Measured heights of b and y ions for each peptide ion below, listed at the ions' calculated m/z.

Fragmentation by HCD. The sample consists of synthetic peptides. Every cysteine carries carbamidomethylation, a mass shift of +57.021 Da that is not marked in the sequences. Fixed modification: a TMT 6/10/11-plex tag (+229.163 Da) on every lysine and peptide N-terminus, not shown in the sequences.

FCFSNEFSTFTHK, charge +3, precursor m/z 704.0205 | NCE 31
257.171 36 y2++
307.695 26 y3++
376.276 54 y1
377.239 5 b1
381.229 16 y4++
431.753 16 y5++
475.269 19 y6++
513.335 86 y2
537.269 14 b2
548.803 13 y7++
613.324 2 y8++
614.382 82 y3
670.346 1 y9++
684.338 28 b3
713.862 2 y10++
761.451 46 y4
771.370 27 b4
787.396 3 y11++
862.498 28 y5
867.411 8 y12++
867.893 6 b12++
885.413 40 b5
949.530 41 y6
1014.455 100 b6
1096.599 10 y7
1161.524 29 b7
1225.641 2 y8
1248.556 16 b8
1349.603 18 b9
1496.672 7 b10
1597.719 7 b11

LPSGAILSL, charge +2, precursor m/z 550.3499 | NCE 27
132.102 6 y1
219.134 44 y2
332.218 9 y3
343.254 5 b1
527.339 1 b3
584.361 4 b4
655.398 62 b5
768.482 100 b6
881.566 42 b7
968.598 3 b8

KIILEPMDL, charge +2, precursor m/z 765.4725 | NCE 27
247.129 4 y2
378.169 3 y3
463.844 17 b4++
475.222 57 y4
528.365 83 b5++
576.891 21 b6++
587.428 4 b1
604.265 4 y5
642.412 38 b7++
699.925 100 b8++
813.596 7 b3
926.680 7 b4
1055.723 29 b5

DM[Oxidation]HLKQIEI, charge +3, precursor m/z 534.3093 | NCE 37
132.102 8 y1
261.145 5 y2
315.149 72 b3++
345.197 100 b1
371.691 21 b4++
492.233 28 b2
550.320 56 b5++
555.348 5 y7++
614.350 31 b6++
629.291 59 b3
670.892 8 b7++
735.413 5 b8++
742.376 3 b4
859.545 38 y5
972.629 10 y6

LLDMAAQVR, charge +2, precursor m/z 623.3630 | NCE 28
175.119 38 y1
274.187 4 y2
343.254 48 b1
402.246 3 y3
456.338 15 b2
473.283 3 y4
544.320 7 y5
571.365 100 b3
675.361 87 y6
702.406 9 b4
773.443 15 b5
790.388 12 y7
844.480 12 b6
903.472 23 y8
972.539 14 b7
1071.607 10 b8

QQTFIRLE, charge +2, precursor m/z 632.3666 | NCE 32
148.060 6 y1
261.145 14 y2
358.229 25 b1
417.246 6 y3
486.287 13 b2
502.298 100 b6++
530.330 5 y4
558.840 29 b7++
587.335 23 b3
677.398 7 y5
734.403 44 b4
778.446 11 y6
847.488 22 b5
906.504 21 y7

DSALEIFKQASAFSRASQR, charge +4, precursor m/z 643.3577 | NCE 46
175.119 70 y1
303.178 7 y2
309.178 3 y5++
345.197 40 b1
352.694 4 y6++
390.210 13 y3
426.228 3 y7++
432.229 37 b2
461.247 27 y4
461.746 3 y8++
503.266 94 b3
505.262 5 y9++
522.628 1 y12+++
540.781 6 y10++
571.651 3 y13+++
604.810 5 y11++
609.346 4 y14+++
616.350 66 b4
617.348 19 y5
681.905 13 b8++
690.055 2 y16+++
713.734 2 y17+++
742.745 3 y18+++
745.393 100 b5
745.935 7 b9++
783.439 2 y12++
799.437 5 b18+++
824.969 3 b11++
851.448 2 y7
856.973 3 y13++
858.477 22 b6
860.488 3 b12++
913.515 1 y14++
922.485 1 y8
977.538 2 b14++
978.037 3 y15++
1005.545 7 b7
1009.517 2 y9
1080.554 2 y10
1208.613 2 y11

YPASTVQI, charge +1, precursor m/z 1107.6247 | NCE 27
260.160 5 y2
393.234 100 b1
490.286 8 b2
561.323 30 b3
648.355 33 b4
715.398 90 y7
749.403 52 b5
848.472 84 b6
976.530 70 b7

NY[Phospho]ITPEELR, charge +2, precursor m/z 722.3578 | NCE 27
175.119 41 y1
288.203 100 y2
344.213 10 b1
417.246 33 y3
587.243 10 b2
643.341 41 y5
744.389 16 y6
801.375 50 b4
857.473 8 y7
1027.470 27 b6
1100.502 7 y8
1156.512 57 b7
1269.597 18 b8